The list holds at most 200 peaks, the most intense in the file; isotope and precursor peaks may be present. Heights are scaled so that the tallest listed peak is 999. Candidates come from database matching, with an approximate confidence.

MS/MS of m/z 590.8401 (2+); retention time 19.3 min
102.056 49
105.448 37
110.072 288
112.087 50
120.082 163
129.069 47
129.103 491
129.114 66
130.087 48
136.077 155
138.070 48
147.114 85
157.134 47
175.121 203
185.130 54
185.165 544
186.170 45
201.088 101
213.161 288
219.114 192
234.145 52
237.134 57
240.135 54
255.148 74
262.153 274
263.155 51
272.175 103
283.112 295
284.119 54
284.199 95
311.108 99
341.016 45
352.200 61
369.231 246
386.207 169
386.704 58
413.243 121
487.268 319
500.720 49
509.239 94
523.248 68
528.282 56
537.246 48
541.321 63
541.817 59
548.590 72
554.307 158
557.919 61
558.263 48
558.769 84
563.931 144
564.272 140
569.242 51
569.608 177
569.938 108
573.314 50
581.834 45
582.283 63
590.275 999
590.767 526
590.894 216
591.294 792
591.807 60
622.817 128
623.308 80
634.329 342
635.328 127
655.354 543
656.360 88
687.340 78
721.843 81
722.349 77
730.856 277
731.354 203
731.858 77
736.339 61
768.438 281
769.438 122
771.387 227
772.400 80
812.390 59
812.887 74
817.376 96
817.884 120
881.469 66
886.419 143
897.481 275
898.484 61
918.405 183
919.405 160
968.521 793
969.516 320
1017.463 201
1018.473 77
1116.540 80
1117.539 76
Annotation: y1+ (175.12), y2+ (272.18), y3+ (369.23), y5+ (554.31), y6+ (655.35), y7+ (768.44), y8+ (897.48), y9+ (968.52), b2+ (213.16), b3+ (284.20), b4+ (413.24), y2-NH3+ (255.15), y3-NH3+ (352.20), a2+ (185.17), precursor-H2O++ (581.83), Imm-E (102.06), Imm-R-NH3 (112.09), Imm-R (129.11), a2+ iso1 (186.17), y6+ iso1 (656.36), y7+ iso1 (769.44), y8+ iso1 (898.48)
Best match: VIAEITGQPPR (99%)
Theoretical neutral mass: 1179.6612 Da; Precursor mass error: +3.8 ppm; Bonds covered: 8 of 10

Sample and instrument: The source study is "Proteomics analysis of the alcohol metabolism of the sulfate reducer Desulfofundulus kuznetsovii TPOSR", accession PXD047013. Origin (species): Desulfofundulus sp. TPOSR. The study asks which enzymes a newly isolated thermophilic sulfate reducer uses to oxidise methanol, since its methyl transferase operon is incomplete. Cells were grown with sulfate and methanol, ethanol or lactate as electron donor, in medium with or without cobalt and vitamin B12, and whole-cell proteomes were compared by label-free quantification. Experimental condition: strain: TPOSR (DSM 110707); genome: GCF_011393055.1; material: cells; treatment: lactate (20 mM) as electron donor; time: mid-exponential phase. Proteolysis: trypsin. Which instrument and fragmentation? Orbitrap Exploris 480 and HCD.